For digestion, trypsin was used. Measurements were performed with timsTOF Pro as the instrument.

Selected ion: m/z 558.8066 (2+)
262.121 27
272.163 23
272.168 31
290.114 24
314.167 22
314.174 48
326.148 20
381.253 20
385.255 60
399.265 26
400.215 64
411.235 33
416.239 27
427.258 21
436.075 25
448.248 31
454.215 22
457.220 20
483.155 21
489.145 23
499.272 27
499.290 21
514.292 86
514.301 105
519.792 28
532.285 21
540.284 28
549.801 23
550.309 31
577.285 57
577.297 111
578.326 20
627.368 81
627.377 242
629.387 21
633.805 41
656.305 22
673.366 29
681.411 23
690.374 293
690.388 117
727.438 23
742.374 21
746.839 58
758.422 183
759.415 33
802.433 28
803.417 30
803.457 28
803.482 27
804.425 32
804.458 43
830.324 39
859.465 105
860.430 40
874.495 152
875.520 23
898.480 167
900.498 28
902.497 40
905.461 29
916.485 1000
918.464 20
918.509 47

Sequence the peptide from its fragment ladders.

The precursor at m/z 558.8066 with charge 2+ has a neutral mass of 1115.599 Da.

The y ladder begins at 19.018 (water plus a proton) and is read from the C-terminus:
y2 272.168: +253.150 = a gap consistent with P + R
y3 385.255: +113.087 = L/I
y4 514.301: +129.046 = E
y5 627.377: +113.076 = L/I
y6 758.422: +131.045 = M
y7 859.465: +101.043 = T
y8 916.485: +57.020 = G
Gap between the last y ion and the whole peptide (MH+): 200.12 = a gap consistent with L/I + S, or T + V

Combined: <gap 200.12>GTMLEL<gap 253.150>. These steps give only the mass of each gap. L stands for leucine or isoleucine, which have the same mass.

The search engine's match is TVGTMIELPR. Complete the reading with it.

200.12 = TV (calculated 200.116)
253.150 = PR (calculated 253.154)
Whole peptide: calculated 1115.601 Da, measured 1115.599.

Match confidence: high
Fragment ions: {"272.168": "y2", "290.114": "GTM internal", "385.255": "y3", "499.272": "y9-18^2+", "514.301": "y4", "549.801": "precursor-18^2+", "627.377": "y5", "758.422": "y6", "859.465": "y7", "898.480": "y8-18", "916.485": "y8"}